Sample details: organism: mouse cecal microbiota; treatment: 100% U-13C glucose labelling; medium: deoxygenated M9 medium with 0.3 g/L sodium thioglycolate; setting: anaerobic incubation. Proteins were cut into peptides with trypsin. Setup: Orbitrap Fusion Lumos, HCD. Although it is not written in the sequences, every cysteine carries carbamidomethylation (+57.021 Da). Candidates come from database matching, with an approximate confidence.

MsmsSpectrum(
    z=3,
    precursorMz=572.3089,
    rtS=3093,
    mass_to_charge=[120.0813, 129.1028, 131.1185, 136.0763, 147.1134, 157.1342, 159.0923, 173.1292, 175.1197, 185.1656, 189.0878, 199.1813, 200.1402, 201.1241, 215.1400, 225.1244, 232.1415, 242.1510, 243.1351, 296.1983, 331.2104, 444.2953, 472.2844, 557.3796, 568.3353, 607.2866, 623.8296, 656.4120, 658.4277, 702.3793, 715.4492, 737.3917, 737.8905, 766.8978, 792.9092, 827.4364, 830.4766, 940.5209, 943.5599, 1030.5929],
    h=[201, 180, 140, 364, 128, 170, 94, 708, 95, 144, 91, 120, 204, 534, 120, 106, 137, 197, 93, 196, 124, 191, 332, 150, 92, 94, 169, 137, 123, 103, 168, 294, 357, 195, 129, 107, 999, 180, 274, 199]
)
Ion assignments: 147.1134 is y1 +K; 623.8296 is y11++; 737.3917 is y13++ +NI; 242.1510 is b2 +LQ; 129.1028 is y1-H2O; 792.9092 is y14-NH3++; 225.1244 is b2-NH3; 159.0923 is immonium W; 737.8905 is y13++ 13C
Proposed peptides:
* LQNILDDATNKWGVK (tentative, 60%)
Measured neutral mass: 1713.905 Da